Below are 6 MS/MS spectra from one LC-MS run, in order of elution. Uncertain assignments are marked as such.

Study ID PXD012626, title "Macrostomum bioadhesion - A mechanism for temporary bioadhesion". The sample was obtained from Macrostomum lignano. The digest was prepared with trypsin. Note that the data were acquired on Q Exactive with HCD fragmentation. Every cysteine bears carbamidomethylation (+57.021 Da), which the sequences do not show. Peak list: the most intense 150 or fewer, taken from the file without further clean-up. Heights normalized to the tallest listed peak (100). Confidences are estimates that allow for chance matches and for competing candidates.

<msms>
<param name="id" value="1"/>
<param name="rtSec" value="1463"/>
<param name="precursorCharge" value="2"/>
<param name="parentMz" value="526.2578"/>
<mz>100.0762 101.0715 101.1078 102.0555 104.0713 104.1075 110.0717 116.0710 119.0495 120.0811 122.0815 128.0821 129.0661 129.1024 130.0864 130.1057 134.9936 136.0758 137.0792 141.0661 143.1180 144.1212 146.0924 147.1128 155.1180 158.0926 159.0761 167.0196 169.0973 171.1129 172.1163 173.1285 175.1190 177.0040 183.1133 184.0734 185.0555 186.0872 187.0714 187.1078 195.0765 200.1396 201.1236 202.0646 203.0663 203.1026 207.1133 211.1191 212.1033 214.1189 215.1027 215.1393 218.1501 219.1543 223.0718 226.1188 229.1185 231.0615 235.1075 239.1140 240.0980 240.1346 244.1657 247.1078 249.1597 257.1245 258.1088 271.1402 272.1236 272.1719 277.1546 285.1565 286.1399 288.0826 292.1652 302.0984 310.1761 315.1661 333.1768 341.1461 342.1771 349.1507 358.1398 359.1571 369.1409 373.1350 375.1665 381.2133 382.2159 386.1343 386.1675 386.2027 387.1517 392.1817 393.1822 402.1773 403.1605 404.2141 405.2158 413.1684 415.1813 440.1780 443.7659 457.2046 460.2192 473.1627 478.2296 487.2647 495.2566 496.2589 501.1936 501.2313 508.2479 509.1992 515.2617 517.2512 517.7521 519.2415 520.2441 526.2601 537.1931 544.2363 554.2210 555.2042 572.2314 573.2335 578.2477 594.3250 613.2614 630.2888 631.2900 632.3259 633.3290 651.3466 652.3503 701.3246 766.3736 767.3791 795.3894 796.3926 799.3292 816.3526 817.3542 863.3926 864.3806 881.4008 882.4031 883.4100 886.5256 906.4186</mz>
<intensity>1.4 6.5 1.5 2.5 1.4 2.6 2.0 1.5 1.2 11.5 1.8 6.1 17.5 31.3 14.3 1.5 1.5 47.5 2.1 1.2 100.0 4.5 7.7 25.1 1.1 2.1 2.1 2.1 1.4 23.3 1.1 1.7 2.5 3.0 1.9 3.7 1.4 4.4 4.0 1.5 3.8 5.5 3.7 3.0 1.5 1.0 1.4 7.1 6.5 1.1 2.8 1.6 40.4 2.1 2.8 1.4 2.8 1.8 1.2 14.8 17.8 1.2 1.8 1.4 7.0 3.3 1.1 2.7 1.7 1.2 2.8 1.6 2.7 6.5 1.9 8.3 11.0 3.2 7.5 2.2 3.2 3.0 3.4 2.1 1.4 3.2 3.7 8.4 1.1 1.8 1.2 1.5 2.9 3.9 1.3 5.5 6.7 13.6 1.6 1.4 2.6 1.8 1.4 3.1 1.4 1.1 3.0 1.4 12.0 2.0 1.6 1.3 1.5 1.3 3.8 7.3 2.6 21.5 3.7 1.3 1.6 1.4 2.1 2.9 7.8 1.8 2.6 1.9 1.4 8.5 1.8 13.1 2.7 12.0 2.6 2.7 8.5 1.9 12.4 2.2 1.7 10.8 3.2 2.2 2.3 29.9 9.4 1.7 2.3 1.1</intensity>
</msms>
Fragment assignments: 143.1180 is a2+, 136.0758 is immonium Y, 129.1024 is y1-H2O+, 881.4008 is y8+, 147.1128 is y1+, 171.1129 is b2+, 130.0864 is y1-NH3+, 651.3466 is y6+, 495.2566 is y4+, 310.1761 is y2+, 882.4031 is y8+ isotope, 766.3736 is y7+, 381.2133 is y3+, 517.2512 is prec-H2O++, 288.0826 is internal DDG, 144.1212 is a2+ isotope, 186.0872 is internal NA, 342.1771 is internal GVNA, 349.1507 is internal NAY, 478.2296 is y4-NH3+, 387.1517 is internal VDDG, 215.1027 is internal VD, 271.1402 is internal GVN, 286.1399 is b3+, 517.7521 is prec-H2O++ isotope, 652.3503 is y6+ isotope, 864.3806 is y8-NH3+, 863.3926 is y8-H2O+, 137.0792 is immonium Y isotope, 158.0926 is internal NA-CO, 496.2589 is y4+ isotope, 594.3250 is y5+, 767.3791 is y7+ isotope, 292.1652 is y2-H2O+, 440.1780 is b5-H2O+, 231.0615 is internal DD, 272.1236 is internal DGV, 883.4100 is y8+ 2nd isotope, 285.1565 is internal VNA, 203.0663 is internal DD-CO, 187.1078 is internal VD-CO, 130.1057 is y1-H2O+ isotope, 101.1078 is immonium K, 207.1133 is internal AY-CO, 526.2601 is prec++, 235.1075 is internal AY, 386.1675 is internal DGVN, 382.2159 is y3+ isotope, 214.1189 is internal VN, 172.1163 is b2+ isotope
Suggested sequence: AVDDGVNAYK
Confidence: confident
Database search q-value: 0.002
Observed mass: 1050.501 Da
Probably mixed in: QQYLDADAK/2 at m/z 526.26, with 218.1501 is y2+, 257.1245 is b2+, 333.1768 is y3+, 404.2141 is y4+, 519.2415 is y5+, 632.3259 is y6+, 795.3894 is y7+

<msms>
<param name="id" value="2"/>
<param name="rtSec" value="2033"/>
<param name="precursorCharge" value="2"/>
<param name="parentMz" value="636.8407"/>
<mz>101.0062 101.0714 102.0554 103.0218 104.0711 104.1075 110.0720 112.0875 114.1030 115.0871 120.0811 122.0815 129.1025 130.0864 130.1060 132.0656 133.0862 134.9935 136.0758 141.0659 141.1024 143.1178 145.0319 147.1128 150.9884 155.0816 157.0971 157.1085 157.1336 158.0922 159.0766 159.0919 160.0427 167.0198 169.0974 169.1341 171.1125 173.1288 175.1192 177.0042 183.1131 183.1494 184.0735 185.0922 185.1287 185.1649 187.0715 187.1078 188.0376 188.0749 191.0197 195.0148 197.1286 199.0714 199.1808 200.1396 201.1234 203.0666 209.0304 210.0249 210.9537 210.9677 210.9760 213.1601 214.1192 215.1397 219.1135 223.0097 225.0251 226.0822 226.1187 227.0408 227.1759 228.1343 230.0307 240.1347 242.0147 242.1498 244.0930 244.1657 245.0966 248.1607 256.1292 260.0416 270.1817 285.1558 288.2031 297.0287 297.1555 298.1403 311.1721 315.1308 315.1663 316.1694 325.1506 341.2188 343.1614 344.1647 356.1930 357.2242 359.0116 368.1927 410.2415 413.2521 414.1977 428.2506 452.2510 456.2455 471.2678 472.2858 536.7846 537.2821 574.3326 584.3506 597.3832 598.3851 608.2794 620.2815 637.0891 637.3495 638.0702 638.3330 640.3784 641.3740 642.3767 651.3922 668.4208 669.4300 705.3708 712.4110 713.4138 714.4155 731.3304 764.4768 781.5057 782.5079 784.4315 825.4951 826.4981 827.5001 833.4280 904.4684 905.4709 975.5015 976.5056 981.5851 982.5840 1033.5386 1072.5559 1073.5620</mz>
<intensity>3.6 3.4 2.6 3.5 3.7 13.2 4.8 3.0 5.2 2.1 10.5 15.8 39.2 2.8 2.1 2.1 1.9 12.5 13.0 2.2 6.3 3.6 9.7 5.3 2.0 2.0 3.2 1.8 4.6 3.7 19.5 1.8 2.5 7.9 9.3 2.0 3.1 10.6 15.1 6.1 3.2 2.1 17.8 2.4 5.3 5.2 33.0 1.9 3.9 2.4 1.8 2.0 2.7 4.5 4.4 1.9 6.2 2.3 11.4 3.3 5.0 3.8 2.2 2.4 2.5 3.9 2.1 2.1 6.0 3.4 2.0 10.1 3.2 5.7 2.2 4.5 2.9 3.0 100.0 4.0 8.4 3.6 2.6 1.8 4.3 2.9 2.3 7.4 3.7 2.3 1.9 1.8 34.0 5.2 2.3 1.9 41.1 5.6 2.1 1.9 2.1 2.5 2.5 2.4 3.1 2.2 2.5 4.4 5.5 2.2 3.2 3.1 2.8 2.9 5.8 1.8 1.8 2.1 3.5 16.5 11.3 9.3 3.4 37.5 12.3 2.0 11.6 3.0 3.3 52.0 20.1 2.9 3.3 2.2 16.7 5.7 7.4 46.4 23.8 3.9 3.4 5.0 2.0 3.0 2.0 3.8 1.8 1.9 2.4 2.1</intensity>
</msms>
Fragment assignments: 175.1192 is y1+, 173.1288 is a2+, 201.1234 is b2+, 904.4684 is y8+, 270.1817 is a3+, 158.0922 is y1-NH3+, 833.4280 is y7+, 101.0714 is immonium Q, 705.3708 is y6+, 183.1131 is b2-H2O+, 536.7846 is y10++, 537.2821 is y10++ isotope, 975.5015 is y9+, 112.0875 is immonium R-NH3, 574.3326 is y5+, 1072.5559 is y10+, 1073.5620 is y10+ isotope, 976.5056 is y9+ isotope, 905.4709 is y8+ isotope, 157.1085 is y1-H2O+
Suggested sequence: SIPAAQMSLQAR
Confidence: likely
Observed mass: 1271.667 Da

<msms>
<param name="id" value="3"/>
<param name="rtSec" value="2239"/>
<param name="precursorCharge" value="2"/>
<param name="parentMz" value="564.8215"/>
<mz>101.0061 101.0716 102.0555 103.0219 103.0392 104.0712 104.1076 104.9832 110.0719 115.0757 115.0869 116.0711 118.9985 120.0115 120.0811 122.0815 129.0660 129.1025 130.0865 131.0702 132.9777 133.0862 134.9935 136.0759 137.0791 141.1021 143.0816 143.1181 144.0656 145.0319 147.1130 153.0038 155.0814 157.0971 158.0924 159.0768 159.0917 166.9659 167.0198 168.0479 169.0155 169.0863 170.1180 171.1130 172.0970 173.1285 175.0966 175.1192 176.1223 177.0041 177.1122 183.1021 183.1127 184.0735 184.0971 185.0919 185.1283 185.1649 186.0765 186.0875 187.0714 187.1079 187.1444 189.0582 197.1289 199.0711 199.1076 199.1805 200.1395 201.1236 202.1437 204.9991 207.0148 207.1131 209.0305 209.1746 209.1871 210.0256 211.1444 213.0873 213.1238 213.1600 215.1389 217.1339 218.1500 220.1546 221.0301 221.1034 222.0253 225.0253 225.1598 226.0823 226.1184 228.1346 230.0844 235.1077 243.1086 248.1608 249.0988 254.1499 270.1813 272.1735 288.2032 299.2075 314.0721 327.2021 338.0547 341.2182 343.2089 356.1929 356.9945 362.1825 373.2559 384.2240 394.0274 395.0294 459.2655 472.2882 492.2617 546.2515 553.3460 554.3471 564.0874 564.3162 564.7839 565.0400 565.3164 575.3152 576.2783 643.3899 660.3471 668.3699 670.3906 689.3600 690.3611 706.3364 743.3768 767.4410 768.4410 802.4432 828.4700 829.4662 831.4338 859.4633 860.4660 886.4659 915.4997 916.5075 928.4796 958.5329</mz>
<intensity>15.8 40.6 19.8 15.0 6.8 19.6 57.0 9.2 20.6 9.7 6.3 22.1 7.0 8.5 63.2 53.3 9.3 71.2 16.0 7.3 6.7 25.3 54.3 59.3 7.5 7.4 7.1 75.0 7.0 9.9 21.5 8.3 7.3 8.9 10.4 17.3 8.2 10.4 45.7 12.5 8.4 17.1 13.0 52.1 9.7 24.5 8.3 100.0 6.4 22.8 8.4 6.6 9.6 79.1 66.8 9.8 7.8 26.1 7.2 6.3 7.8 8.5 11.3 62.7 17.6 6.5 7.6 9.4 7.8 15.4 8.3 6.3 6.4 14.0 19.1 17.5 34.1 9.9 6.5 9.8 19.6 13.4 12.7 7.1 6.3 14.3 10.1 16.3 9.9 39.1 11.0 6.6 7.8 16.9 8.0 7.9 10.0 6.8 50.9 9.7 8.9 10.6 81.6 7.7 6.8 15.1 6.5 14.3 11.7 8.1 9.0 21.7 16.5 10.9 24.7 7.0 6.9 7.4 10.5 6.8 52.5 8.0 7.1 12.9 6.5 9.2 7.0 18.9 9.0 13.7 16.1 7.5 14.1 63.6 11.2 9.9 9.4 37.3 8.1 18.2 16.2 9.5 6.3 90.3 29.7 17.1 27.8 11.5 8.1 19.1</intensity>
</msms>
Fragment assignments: 175.1192 is y1+, 859.4633 is y8+, 143.1181 is a2+, 689.3600 is y6+, 171.1130 is b2+, 860.4660 is y8+ isotope, 958.5329 is y9+, 575.3152 is y5+, 802.4432 is y7+, 373.2559 is y3+, 327.2021 is b4+, 690.3611 is y6+ isotope, 384.2240 is internal VGIN, 158.0924 is y1-NH3+, 270.1813 is b3+, 299.2075 is a4+, 176.1223 is y1+ isotope
Suggested sequence: GLVGINSDVVR
Confidence: probable
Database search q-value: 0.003
Observed mass: 1127.628 Da

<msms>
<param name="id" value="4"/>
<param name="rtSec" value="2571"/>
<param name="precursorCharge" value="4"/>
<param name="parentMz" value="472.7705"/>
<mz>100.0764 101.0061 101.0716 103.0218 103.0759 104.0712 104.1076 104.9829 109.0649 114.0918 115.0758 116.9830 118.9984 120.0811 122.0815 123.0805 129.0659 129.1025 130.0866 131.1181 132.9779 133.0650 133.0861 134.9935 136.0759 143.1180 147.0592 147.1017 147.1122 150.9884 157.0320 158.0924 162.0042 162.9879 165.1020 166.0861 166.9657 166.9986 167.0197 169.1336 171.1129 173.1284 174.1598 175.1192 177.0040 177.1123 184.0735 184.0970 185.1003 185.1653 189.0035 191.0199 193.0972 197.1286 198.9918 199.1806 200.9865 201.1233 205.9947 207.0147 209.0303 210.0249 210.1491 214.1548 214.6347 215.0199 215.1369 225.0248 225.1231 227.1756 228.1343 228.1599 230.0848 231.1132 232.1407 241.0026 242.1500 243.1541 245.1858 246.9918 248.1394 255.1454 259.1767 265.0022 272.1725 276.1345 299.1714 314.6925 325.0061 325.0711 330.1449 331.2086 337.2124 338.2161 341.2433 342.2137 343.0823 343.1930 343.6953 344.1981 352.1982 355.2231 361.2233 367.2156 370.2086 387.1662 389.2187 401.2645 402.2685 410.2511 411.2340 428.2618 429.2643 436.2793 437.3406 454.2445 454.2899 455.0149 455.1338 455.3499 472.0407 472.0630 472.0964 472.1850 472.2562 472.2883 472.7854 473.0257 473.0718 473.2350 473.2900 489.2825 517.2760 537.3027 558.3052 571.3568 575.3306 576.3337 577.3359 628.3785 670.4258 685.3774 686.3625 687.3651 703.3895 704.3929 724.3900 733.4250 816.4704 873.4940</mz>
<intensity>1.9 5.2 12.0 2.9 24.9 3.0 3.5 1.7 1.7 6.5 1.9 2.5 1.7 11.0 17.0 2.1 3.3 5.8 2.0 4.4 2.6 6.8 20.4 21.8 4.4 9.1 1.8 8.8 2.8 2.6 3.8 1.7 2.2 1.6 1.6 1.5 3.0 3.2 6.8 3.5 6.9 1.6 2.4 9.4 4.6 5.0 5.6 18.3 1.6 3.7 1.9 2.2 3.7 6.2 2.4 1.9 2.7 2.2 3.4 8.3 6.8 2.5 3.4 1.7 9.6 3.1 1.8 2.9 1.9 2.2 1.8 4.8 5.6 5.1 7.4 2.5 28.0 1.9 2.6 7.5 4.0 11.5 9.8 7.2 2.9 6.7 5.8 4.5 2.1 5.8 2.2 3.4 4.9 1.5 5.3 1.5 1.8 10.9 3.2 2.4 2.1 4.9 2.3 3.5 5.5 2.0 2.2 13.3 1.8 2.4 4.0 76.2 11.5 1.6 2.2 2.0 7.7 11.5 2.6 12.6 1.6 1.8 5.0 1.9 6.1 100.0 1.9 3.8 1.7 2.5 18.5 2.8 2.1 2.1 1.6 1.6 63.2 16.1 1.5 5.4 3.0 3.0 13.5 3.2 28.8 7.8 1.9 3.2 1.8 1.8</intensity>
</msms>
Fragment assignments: no ion series assigned
Suggested sequence: not identified
Observed mass: 1887.053 Da

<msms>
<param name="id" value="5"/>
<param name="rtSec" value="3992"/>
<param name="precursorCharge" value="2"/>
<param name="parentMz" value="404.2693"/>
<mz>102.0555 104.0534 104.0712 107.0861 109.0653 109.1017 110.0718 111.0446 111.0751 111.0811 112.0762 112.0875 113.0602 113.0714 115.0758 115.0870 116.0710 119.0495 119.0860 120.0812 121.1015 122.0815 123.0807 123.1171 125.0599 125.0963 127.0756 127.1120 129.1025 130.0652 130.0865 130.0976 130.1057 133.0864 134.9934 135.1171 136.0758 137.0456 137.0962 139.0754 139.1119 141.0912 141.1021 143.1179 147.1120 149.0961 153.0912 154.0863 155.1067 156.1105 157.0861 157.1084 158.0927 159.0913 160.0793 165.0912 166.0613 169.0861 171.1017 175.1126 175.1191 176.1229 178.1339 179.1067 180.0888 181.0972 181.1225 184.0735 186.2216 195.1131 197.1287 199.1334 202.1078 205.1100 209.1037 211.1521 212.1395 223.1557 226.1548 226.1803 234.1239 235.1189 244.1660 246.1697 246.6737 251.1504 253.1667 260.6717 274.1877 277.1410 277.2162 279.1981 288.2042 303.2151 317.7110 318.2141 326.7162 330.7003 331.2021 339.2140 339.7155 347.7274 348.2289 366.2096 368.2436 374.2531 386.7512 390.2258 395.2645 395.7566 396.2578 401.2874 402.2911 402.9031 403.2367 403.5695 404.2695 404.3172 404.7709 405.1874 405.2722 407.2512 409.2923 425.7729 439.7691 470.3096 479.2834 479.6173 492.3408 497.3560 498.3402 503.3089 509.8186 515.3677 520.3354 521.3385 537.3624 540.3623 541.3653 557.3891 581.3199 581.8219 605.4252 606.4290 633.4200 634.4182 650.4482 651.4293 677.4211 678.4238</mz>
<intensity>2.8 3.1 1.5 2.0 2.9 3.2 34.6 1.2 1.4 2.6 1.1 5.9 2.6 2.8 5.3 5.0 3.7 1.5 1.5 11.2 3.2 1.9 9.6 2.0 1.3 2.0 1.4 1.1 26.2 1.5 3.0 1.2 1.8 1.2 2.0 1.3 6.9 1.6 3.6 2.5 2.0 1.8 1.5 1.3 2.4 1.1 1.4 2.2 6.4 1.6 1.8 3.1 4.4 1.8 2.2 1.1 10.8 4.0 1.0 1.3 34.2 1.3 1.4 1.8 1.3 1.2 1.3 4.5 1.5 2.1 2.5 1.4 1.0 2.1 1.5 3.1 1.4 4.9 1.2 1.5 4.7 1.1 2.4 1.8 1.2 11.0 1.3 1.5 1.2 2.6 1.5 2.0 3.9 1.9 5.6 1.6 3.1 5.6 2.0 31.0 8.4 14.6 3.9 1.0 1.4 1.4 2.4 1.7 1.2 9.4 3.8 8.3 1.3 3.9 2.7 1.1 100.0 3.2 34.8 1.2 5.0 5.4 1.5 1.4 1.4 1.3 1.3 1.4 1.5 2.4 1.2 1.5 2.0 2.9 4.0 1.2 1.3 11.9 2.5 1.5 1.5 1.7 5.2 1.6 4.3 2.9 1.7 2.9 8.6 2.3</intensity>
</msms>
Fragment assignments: no ion series assigned
Suggested sequence: no reliable match
Observed mass: 806.524 Da

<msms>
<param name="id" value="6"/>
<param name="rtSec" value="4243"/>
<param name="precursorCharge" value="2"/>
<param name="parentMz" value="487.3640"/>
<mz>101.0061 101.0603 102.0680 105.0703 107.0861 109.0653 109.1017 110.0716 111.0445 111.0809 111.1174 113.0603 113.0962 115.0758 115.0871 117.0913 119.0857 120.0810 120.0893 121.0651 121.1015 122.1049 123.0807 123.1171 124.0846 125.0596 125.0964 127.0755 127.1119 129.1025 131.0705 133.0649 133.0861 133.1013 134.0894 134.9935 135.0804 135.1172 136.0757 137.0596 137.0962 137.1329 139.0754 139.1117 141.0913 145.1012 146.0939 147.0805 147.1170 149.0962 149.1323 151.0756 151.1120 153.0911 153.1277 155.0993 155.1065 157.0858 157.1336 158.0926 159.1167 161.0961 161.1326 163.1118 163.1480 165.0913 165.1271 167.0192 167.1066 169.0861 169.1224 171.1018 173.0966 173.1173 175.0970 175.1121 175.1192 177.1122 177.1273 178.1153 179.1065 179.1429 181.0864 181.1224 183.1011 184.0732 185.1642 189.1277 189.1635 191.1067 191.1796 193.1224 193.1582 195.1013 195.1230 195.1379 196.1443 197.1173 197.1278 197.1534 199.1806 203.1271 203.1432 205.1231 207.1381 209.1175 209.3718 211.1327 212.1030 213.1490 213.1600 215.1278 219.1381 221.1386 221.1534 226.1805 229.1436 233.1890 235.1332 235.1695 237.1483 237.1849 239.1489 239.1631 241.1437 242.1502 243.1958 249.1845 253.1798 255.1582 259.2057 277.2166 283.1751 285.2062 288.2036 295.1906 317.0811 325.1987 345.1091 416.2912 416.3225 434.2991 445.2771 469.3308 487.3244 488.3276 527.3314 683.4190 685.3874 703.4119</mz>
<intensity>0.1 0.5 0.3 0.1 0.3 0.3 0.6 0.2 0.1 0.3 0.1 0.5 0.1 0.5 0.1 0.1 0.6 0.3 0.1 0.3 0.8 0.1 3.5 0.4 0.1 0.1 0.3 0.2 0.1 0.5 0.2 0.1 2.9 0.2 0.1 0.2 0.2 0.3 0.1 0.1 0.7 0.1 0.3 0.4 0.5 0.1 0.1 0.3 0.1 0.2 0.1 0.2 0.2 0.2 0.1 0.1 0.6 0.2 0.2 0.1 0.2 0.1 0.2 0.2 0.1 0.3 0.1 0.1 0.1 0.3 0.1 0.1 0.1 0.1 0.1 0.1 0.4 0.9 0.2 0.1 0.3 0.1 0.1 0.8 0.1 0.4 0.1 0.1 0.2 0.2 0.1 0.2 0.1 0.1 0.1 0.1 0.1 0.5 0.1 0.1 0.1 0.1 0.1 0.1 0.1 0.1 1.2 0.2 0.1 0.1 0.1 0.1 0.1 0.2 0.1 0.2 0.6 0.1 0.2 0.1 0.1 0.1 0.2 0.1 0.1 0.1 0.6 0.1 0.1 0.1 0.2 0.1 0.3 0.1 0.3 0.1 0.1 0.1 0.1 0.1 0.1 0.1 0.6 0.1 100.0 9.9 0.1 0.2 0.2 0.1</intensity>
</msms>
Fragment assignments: no ion series assigned
Suggested sequence: unidentified
Observed mass: 972.713 Da